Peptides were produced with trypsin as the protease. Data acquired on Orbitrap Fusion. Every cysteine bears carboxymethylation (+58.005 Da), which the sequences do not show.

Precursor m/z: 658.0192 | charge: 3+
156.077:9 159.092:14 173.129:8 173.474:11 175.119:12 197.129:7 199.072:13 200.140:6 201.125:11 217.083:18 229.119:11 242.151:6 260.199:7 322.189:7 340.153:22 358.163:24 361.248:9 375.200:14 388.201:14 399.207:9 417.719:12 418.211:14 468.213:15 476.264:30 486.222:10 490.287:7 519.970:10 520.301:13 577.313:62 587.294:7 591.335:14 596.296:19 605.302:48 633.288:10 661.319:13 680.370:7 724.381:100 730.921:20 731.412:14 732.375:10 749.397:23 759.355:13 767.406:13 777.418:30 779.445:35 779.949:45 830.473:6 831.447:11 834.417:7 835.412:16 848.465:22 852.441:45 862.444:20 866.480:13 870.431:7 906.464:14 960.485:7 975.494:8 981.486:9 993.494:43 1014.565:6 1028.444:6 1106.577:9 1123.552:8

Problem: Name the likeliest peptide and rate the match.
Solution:
#1 QITHTVSVLSEWTETLK - almost certain

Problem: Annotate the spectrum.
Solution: 993.494 y8, 777.418 y6, 749.397 b7-H2O, 848.465 b8-H2O, 375.200 b7-H2O²⁺, 159.092 imm W, 906.464 y7, 591.335 y5, 866.480 b8, 767.406 b7, 1106.577 y9, 361.248 y3, 975.494 y8-H2O, 260.199 y2, 490.287 y4, 680.370 b6, 242.151 b2

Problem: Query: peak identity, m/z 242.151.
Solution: You are looking at b2 at m/z 242.151, which corresponds to the first 2 residues (QI), charge 1+.

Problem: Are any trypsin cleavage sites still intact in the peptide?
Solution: Missed cleavages: none.

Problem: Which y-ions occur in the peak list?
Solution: y2, y3, y4, y5, y6, y7, y8 and y9.